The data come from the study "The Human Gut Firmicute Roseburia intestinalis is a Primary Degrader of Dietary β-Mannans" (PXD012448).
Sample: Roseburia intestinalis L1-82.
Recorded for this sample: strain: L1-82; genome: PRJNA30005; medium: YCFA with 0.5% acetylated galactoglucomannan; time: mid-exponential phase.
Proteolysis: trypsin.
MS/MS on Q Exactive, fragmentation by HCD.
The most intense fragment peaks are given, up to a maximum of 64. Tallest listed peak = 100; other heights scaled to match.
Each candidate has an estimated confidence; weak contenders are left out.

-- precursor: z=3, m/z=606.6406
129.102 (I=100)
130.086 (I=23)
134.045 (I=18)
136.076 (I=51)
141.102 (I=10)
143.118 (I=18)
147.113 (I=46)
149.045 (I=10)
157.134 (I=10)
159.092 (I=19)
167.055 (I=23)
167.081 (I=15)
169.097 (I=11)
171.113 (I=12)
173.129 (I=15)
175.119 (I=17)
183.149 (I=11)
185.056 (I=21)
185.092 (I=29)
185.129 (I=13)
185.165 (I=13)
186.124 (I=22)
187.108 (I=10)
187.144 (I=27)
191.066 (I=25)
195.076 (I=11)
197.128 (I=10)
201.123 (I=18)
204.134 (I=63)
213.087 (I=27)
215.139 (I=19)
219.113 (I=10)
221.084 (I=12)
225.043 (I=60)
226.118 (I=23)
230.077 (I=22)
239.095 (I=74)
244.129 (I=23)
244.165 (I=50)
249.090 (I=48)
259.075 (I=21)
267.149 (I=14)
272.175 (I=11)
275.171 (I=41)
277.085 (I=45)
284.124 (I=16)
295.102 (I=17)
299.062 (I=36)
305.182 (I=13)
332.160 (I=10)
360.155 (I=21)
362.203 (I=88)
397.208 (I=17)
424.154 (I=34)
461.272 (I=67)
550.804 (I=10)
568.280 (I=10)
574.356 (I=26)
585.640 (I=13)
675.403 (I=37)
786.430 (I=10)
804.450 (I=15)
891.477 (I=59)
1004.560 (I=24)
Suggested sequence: M[Oxidation]EFFDKLSETIVSAGK [high]
PTMs: oxidation on M1
Precursor mass error: +4.5 ppm
Intensity explained: 49%
Bonds covered: 12 of 15
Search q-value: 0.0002
Protein: Zinc-ribbon domain-containing protein (RIL182_00081, C7GAT5)
Organism: Roseburia intestinalis
Observed mass: 1816.900 Da
Residues the ladder does not order: M1-E2, F4-K6
Ions assigned:
- 147.113: y1
- 204.134: y2
- 275.171: y3
- 362.203: y4
- 461.272: y5
- 574.356: y6
- 675.403: y7
- 804.450: y8
- 891.477: y9
- 1004.560: y10
- 277.085: b2
- 424.154: b3
- 129.102: y1-H2O
- 130.086: y1-NH3
- 186.124: y2-H2O
- 187.108: y2-NH3
- 786.430: y8-H2O
- 213.087: b2-CH4SO
- 259.075: b2-H2O
- 360.155: b3-CH4SO
- 249.090: a2